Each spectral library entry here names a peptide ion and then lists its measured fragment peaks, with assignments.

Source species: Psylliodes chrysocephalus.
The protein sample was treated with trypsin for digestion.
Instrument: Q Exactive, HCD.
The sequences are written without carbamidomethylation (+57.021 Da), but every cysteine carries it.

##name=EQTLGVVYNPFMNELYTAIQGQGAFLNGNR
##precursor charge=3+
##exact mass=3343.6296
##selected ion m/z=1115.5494
(240.097,77) b2-H2O
(242.150,58) internal IQ
(258.108,81) b2
(297.119,26)
(305.119,74)
(323.134,55)
(341.146,183) b3-H2O
(346.183,208) y3
(357.176,67) internal NEL
(359.158,99) b3
(410.134,64)
(426.234,29)
(436.216,31)
(443.196,28) y4-NH3
(454.228,145) b4-H2O
(460.227,309) y4
(472.243,30) b4
(482.258,63)
(490.211,29) internal NPFM
(511.252,165) b5-H2O
(529.259,65) b5
(573.312,261) y5
(582.326,34)
(600.332,32) a6
(610.321,264) b6-H2O
(611.313,86) b6-NH3
(619.255,131) internal PFMNE
(628.330,291) b6
(629.323,85) y12-NH3^2
(709.391,138) b7-H2O
(710.376,33) b7-NH3
(720.379,288) y6
(727.398,146) b7
(728.392,29)
(732.341,97) internal PFMNEL
(733.303,87)
(791.414,155) y7
(811.878,88)
(840.446,67)
(846.385,58)
(848.439,482) y8
(868.423,66)
(870.455,69)
(872.437,76) b8-H2O
(890.448,246) b8
(891.434,95)
(896.382,76)
(906.442,29)
(959.470,29) y9-NH3
(976.498,207) y9
(977.489,73)
(978.424,101)
(986.495,62) b9-H2O
(987.470,59) b9-NH3
(992.416,51)
(995.433,122)
(996.452,60)
(1003.510,73)
(1004.509,175) b9
(1005.498,58)
(1009.447,59)
(1016.495,122) y10-NH3
(1033.518,999) y10
(1049.491,50)
(1067.483,29)
(1071.586,63)
(1091.516,31)
(1108.512,33)
(1111.552,89)
(1143.563,69)
(1144.551,171) y11-NH3
(1151.513,34)
(1161.575,640) y11
(1163.552,77)
(1171.575,34)
(1212.602,55)
(1257.607,79)
(1263.647,58)
(1264.620,32)
(1274.659,380) y12
(1299.722,28)
(1308.625,28)
(1328.642,31)
(1334.709,28)
(1345.691,230) y13
(1379.670,26) b12
(1392.682,33)
(1426.740,106)
(1429.688,53)
(1446.738,232) y14
(1463.727,29)
(1520.751,84)
(1609.804,160) y15
(1610.835,96)
(1622.735,67) b14
(1679.883,229)
(1706.860,33)
(1722.882,34) y16
(1735.816,30) b15
(1965.920,30)
ID confidence: confident, 99%

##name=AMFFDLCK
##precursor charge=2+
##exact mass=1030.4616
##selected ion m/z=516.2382
(72.081,146)
(74.061,21)
(83.631,18)
(84.045,61)
(84.081,301) immonium K-NH3
(86.097,988) immonium L/I
(87.056,41)
(88.040,61) immonium D
(101.072,18)
(102.055,79)
(104.053,129) immonium M
(110.071,78)
(120.081,845) immonium F
(127.087,935)
(129.102,370) y1-H2O
(130.086,101) y1-NH3
(133.043,58) immonium C(cam)
(136.076,143)
(141.102,24)
(143.118,97)
(147.113,191) y1
(155.082,18)
(155.118,20)
(157.134,50)
(159.092,67)
(169.133,54)
(171.113,97)
(173.128,97)
(175.090,999) a2
(175.116,105)
(183.113,43)
(185.128,25)
(185.165,25)
(186.058,55)
(187.143,78)
(197.128,45)
(199.180,69)
(200.139,168)
(201.123,375) internal DL-CO
(203.085,395) b2
(213.160,24)
(215.139,206)
(217.135,120)
(227.175,26)
(228.134,107)
(229.118,93) internal DL
(233.129,69)
(233.166,51)
(243.134,57)
(245.129,53)
(250.119,23)
(251.124,100)
(255.146,20)
(260.197,23)
(261.123,45)
(261.157,73)
(267.150,152) internal FF-CO
(272.159,224)
(274.124,51) internal LC
(279.115,19) internal MF
(288.203,21)
(295.145,75) internal FF
(305.095,23)
(305.134,61)
(307.143,420) y2
(332.192,20)
(341.218,60)
(344.145,19)
(350.153,49) b3
(357.251,94)
(376.186,20) internal FDL
(385.245,51)
(389.150,22) internal DLC
(402.226,84)
(410.170,184) internal FFD
(415.201,54) y6^2
(420.227,163) y3
(433.233,36)
(442.239,65)
(499.266,46)
(511.267,19)
(523.250,43)
(535.254,274) y4
(536.250,55)
(540.275,20)
(559.320,22)
(574.362,18)
(577.307,42)
(623.355,75)
(675.419,50)
(682.201,18)
(682.323,348) y5
(690.389,68)
(706.383,20)
(753.396,24)
(786.411,66)
(802.470,40)
(803.469,75)
(804.450,20)
(829.391,430) y6
ID confidence: confident, 99%

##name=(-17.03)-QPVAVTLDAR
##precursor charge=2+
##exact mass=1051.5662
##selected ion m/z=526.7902
(84.081,63)
(86.097,518) immonium L/I
(87.056,14)
(101.071,15) immonium Q
(104.053,28)
(110.072,32)
(120.081,136)
(129.102,119)
(130.065,44)
(130.085,61)
(136.076,617)
(136.088,14)
(143.118,147) internal VA-CO
(147.113,124)
(157.133,42)
(159.091,21)
(171.113,172) internal VA
(173.129,94) internal VT-CO
(175.119,109) y1
(181.097,99) a2
(183.113,16) internal VT-H2O
(183.149,17)
(185.128,34)
(185.164,67)
(199.180,46)
(200.138,32)
(201.123,101) internal VT
(209.092,198) b2
(211.143,16)
(219.113,122)
(227.177,19)
(228.134,45)
(233.165,13)
(235.116,14)
(235.144,549)
(242.149,16)
(242.186,39)
(246.156,627) y2
(246.181,18)
(248.161,57)
(254.150,14) internal AVT-H2O
(263.139,115)
(267.116,121)
(267.147,18)
(269.114,50)
(272.160,31) internal AVT
(280.165,519) a3
(295.110,59)
(295.144,25)
(297.108,34)
(299.171,55)
(301.186,15)
(305.122,30)
(308.160,195) b3
(317.218,31)
(321.702,48)
(330.167,14) internal TLD
(332.160,17)
(334.175,45)
(344.156,17) y3-NH3
(350.170,13)
(351.159,13)
(351.203,253) a4
(361.182,118) y3
(361.242,38)
(364.206,18) y7-H2O^2
(369.730,82)
(370.230,227)
(370.731,334)
(379.197,572) b4
(411.225,14)
(429.233,63) internal VTLD
(450.273,63) a5
(474.267,137) y4
(476.268,33)
(478.264,33) b5
(518.205,14)
(557.300,15) y5-H2O
(575.209,17)
(575.315,999) y5
(579.309,15) b6
(589.356,67)
(641.391,48)
(642.394,158)
(643.395,170)
(644.387,74)
(657.358,13) y6-NH3
(674.257,15)
(674.383,404) y6
(683.845,15)
(702.434,15)
(739.454,51)
(740.462,59)
(745.419,204) y7
(755.460,17)
(756.473,17)
(757.472,57)
(789.473,256)
(844.487,80) y8
(888.523,37)
ID confidence: confident, 99%

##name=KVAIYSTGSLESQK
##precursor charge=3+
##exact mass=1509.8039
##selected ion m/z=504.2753
(110.072,218)
(120.081,207)
(129.102,677) y1-H2O
(130.086,128) y1-NH3
(136.076,999) immonium Y
(143.118,130)
(147.113,318) y1
(157.061,81)
(157.133,107)
(159.076,48)
(169.133,135)
(171.113,49)
(173.129,232)
(175.119,267)
(183.113,82)
(183.149,89)
(185.128,49)
(199.180,155)
(201.124,183)
(203.066,89)
(216.099,77)
(217.135,116)
(222.124,81)
(223.155,45)
(226.154,85)
(227.175,123)
(228.135,45)
(231.114,64)
(233.131,49)
(234.145,48)
(237.135,188)
(240.134,110)
(243.133,81)
(244.168,489)
(245.130,51)
(247.143,50)
(249.123,81)
(249.159,133)
(251.149,92)
(257.160,46) y2-H2O
(258.144,111) y2-NH3
(260.197,48)
(263.139,272)
(275.172,62) y2
(275.207,152)
(289.161,105)
(302.668,45) y5^2
(303.654,90)
(318.092,91)
(322.690,89) b6-H2O^2
(341.179,81)
(361.183,46)
(362.203,318) y3
(364.208,122)
(385.187,48)
(391.697,46)
(395.202,107)
(412.234,52)
(412.291,409) b4
(413.223,127)
(416.213,52) y8-H2O^2
(448.238,50)
(454.731,124)
(460.171,87)
(473.239,155) y4-H2O
(482.185,128)
(482.694,137)
(486.594,84)
(487.290,371)
(491.245,476) y4
(492.261,168)
(495.218,164)
(521.210,99)
(526.239,91)
(526.315,46)
(575.358,208) b5
(602.322,137)
(604.332,238) y5
(631.289,120)
(634.293,53)
(644.379,170) b6-H2O
(658.315,53)
(662.387,81) b6
(664.341,45)
(689.305,47)
(691.365,252) y6
(730.376,116) y7-H2O
(748.384,432) y7
(756.364,79)
(762.370,155)
(771.401,126)
(779.372,130)
(782.388,149)
(804.334,84)
(808.383,130)
(849.424,95) y8
(883.411,45)
(893.398,144)
(895.427,227)
(926.399,126)
ID confidence: confident, 99%